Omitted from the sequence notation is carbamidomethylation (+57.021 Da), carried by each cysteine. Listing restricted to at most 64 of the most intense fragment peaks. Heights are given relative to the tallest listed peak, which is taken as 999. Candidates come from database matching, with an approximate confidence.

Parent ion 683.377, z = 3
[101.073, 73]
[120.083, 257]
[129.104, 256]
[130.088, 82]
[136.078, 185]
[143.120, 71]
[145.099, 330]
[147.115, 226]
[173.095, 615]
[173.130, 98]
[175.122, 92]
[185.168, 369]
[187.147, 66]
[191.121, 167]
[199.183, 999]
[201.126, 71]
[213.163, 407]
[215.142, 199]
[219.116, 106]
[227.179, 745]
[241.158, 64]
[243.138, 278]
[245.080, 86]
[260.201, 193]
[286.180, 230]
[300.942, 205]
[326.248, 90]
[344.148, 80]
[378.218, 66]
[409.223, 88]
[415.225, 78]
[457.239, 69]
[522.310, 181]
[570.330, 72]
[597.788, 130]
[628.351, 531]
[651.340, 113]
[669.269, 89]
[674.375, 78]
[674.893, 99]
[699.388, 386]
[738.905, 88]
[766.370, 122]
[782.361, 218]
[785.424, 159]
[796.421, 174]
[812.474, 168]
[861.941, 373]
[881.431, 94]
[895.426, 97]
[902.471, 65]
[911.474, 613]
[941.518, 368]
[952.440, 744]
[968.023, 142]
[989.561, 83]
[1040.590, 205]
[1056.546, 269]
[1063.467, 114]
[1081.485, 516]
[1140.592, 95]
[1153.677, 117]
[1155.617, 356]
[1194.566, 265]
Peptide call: ILVMDEGHLVGVGTHETLK 99%
Elemental formula: C90H150N24O28S; Bond coverage: 11 of 18; Observed mass: 2047.109 Da; Residues whose order the peaks leave open: E6-H8, G11-V12, G13-T17
Fragment assignments:
[101.073, 73] <unknown>
[120.083, 257] <unknown>
[129.104, 256] <y1-H2O>
[130.088, 82] <y1-NH3>
[136.078, 185] <unknown>
[143.120, 71] <unknown>
[145.099, 330] <unknown>
[147.115, 226] <y1>
[173.095, 615] <unknown>
[173.130, 98] <unknown>
[175.122, 92] <unknown>
[185.168, 369] <unknown>
[187.147, 66] <unknown>
[191.121, 167] <unknown>
[199.183, 999] <a2>
[201.126, 71] <unknown>
[213.163, 407] <unknown>
[215.142, 199] <unknown>
[219.116, 106] <unknown>
[227.179, 745] <b2>
[241.158, 64] <unknown>
[243.138, 278] <unknown>
[245.080, 86] <unknown>
[260.201, 193] <y2>
[286.180, 230] <unknown>
[300.942, 205] <unknown>
[326.248, 90] <b3>
[344.148, 80] <unknown>
[378.218, 66] <unknown>
[409.223, 88] <unknown>
[415.225, 78] <unknown>
[457.239, 69] <unknown>
[522.310, 181] <unknown>
[570.330, 72] <unknown>
[597.788, 130] <unknown>
[628.351, 531] <unknown>
[651.340, 113] <unknown>
[669.269, 89] <unknown>
[674.375, 78] <unknown>
[674.893, 99] <unknown>
[699.388, 386] <unknown>
[738.905, 88] <y14++>
[766.370, 122] <unknown>
[782.361, 218] <unknown>
[785.424, 159] <y7>
[796.421, 174] <y15++>
[812.474, 168] <unknown>
[861.941, 373] <y16++>
[881.431, 94] <unknown>
[895.426, 97] <unknown>
[902.471, 65] <y17-H2O++>
[911.474, 613] <y17++>
[941.518, 368] <y9>
[952.440, 744] <unknown>
[968.023, 142] <y18++>
[989.561, 83] <unknown>
[1040.590, 205] <y10>
[1056.546, 269] <unknown>
[1063.467, 114] <unknown>
[1081.485, 516] <unknown>
[1140.592, 95] <unknown>
[1153.677, 117] <y11>
[1155.617, 356] <unknown>
[1194.566, 265] <unknown>
Likely also present: TALEGEDFEDIK, charge 2, m/z 683.83; its peaks: b2 173.095, b3 286.180, b4 415.225, y5 651.340, y6 766.370, y8 952.440, y9 1081.485, y10 1194.566

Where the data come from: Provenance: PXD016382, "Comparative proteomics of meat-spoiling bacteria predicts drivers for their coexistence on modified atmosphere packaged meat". Conditions of this sample: material: bacterial cells; medium: meat simulation medium; time: exponential growth phase. Protease used: trypsin. Mass spectrometer: Q Exactive HF-X. Fragmentation method: HCD.